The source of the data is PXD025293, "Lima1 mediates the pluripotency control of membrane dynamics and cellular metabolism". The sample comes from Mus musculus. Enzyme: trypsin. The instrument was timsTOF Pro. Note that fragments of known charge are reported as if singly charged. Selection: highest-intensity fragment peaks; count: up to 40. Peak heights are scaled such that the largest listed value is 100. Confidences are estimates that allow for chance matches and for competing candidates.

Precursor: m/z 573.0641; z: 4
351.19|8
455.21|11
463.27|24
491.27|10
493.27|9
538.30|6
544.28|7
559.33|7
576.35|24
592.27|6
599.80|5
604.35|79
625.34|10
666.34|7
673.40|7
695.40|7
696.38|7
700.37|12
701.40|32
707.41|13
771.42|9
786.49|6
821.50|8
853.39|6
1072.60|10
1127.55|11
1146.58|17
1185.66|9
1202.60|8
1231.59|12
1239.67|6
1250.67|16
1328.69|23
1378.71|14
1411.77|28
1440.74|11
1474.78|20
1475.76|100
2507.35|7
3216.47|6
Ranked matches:
1. LFT[-18.0106]FLPLPEIDHIM[+15.9949]QLHVK - 0.35
Observed mass: 2288.227 Da
Fragment ions:
- 455.21: int(PEID)
- 463.27: a4
- 491.27: b4
- 576.35: a5
- 592.27: int(PEIDH)
- 604.35: b5
- 625.34: y10²⁺
- 673.40: a6
- 701.40: b6
- 771.42: y6
- 1250.67: b11-H2O
- 1378.71: y11
- 1411.77: y12-CH4SO
- 1475.76: y12